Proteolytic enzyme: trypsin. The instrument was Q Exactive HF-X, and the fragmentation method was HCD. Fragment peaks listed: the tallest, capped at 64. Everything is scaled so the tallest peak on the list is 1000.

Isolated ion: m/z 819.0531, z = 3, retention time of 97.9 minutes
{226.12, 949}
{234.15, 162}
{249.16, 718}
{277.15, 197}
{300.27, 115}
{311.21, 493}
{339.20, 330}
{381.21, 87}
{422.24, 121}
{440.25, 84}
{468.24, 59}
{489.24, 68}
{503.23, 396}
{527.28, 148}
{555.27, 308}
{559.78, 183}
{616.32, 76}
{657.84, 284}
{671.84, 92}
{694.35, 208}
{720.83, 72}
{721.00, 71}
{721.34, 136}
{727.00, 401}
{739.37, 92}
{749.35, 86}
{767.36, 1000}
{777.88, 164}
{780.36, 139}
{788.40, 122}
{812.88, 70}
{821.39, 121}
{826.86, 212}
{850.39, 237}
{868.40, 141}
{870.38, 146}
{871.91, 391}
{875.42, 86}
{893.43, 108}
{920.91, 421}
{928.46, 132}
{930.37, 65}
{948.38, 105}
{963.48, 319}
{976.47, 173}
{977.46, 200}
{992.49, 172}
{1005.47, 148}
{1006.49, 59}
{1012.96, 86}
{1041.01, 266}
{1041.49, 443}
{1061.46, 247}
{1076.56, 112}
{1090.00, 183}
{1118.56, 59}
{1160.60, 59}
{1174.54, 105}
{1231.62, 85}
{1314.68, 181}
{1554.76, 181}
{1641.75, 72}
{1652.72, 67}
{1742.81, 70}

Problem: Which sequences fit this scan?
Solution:
#1 YLPGAITSPDEHILT[+79.9663]PDSSFSK, probability 99%

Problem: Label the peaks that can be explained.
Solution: 226.12 PGA internal | 234.15 y(2)+ | 249.16 a(2)+ | 277.15 b(2)+ | 339.20 LPGA internal | 381.21 y(3)+ | 440.25 PGAIT internal | 468.24 y(4)+ | 527.28 PGAITS internal | 555.27 y(5)+ | 671.84 y(12)-H3PO4++ | 720.83 y(12)++ | 727.00 y(20)+++ | 749.35 y(7)-H2O+ | 767.36 y(7)+ | 777.88 y(14)-H3PO4++ | 821.39 y(15)-H3PO4++ | 826.86 y(14)++ | 850.39 y(8)-H3PO4+ | 870.38 y(15)++ | 871.91 y(16)-H3PO4++ | 893.43 b(16)++ | 920.91 y(16)++ | 928.46 y(17)-H3PO4++ | 930.37 y(8)-H2O+ | 948.38 y(8)+ | 963.48 y(9)-H3PO4+ | 977.46 y(17)++ | 992.49 y(19)-H3PO4++ | 1012.96 y(18)++ | 1041.01 y(20)-H3PO4++ | 1041.49 y(19)++ | 1061.46 y(9)+ | 1076.56 y(10)-H3PO4+ | 1090.00 y(20)++ | 1174.54 y(10)+ | 1554.76 y(14)-H3PO4+ | 1641.75 y(15)-H3PO4+ | 1652.72 y(14)+ | 1742.81 y(16)-H3PO4+